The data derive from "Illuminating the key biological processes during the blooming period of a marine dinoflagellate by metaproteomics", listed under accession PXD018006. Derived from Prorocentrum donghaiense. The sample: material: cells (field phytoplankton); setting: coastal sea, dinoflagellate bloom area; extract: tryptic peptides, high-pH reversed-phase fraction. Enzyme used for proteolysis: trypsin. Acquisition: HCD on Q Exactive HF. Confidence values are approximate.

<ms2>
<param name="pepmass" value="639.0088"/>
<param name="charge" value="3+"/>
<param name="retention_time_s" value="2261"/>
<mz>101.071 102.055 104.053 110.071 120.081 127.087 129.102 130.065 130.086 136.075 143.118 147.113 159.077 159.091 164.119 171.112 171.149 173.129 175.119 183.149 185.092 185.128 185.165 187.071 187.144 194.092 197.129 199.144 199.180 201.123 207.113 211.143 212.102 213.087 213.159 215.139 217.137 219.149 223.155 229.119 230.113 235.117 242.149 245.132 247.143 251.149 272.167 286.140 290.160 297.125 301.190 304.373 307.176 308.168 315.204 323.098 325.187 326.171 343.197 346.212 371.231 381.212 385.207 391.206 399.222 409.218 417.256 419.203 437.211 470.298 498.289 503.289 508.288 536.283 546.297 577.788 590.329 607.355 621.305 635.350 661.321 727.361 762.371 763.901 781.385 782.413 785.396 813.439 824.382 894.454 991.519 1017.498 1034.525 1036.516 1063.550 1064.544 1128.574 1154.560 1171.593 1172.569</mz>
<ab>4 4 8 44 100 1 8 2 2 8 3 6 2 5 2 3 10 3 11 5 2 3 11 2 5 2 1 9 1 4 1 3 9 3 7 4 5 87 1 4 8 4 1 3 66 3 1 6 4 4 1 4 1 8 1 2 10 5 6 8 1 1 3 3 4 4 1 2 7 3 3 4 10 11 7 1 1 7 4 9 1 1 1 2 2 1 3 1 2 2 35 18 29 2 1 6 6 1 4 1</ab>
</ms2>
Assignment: VFVVEGLHPIYDEK(carb)AR
Confidence in the match: good
PTMs: carbamylation on K14; Chemical formula: C88H135N23O25; Mass error: +2.4 ppm; Share of listed intensity explained: 63%; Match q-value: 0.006
Peak identities:
102.06,immonium E
110.07,immonium H
120.08,immonium F
136.08,immonium Y
143.12,int(GL-CO)
159.08,int(EG-CO)
171.11,int(GL)
171.15,int(VV-CO)
175.12,y1
183.15,int(PI-CO)
187.07,int(EG)
199.14,int(VV)
201.12,int(VE-CO)
211.14,int(PI)
219.15,a2
223.16,int(LH-CO)
229.12,int(VE)
235.12,int(HP)
247.14,b2
251.15,int(LH)
286.14,int(VEG)
346.21,b3
385.21,int(VVEG)
399.22,int(VEGL)
417.26,y3
437.21,int(EGLH)
546.30,y4
577.79,y9-NH3 2+
661.32,y5
727.36,y12-NH3 2+
785.40,y13 2+
824.38,y6
1017.50,y8-NH3
1034.53,y8
1154.56,y9-NH3
1171.59,y9